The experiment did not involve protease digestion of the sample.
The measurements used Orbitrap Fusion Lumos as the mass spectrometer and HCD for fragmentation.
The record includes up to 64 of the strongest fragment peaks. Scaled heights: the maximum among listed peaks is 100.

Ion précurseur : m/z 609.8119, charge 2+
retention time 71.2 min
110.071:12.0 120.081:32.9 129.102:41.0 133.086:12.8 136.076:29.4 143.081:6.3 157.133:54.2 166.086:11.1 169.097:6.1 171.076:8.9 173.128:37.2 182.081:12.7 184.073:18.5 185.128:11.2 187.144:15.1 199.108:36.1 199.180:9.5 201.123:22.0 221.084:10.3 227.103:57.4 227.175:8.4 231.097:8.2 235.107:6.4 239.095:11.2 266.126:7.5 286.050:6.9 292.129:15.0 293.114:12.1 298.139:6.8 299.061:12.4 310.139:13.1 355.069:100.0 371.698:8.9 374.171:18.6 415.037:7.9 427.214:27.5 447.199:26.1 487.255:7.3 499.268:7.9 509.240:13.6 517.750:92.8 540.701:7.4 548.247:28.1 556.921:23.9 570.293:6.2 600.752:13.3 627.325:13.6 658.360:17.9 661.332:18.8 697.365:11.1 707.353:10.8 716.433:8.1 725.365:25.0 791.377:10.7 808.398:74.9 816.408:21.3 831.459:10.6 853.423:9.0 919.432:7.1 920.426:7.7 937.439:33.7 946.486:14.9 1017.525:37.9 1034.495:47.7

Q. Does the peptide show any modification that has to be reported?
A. Modifications to report: none.

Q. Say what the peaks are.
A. imm. H (110.07) | imm. F (120.08) | imm. Y (136.08) | a2 (157.13) | y1 (182.08) | b2 (185.13) | internal PE-CO (199.11) | internal PE (227.10) | internal HQ (266.13) | y2-H2O (292.13) | y2-NH3 (293.11) | y2 (310.14) | internal PEF (374.17) | y3 (447.20) | internal LPEF (487.26) | internal FLTH (499.27) | y8-NH3 2+ (509.24) | y8 2+ (517.75) | y4 (548.25) | y5 (661.33) | internal PEFLTH (725.37) | y6-NH3 (791.38) | y6 (808.40) | y7-H2O (919.43) | y7 (937.44) | y8 (1034.50)

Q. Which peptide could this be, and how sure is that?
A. ALPEFLTHQY (confident, 99%)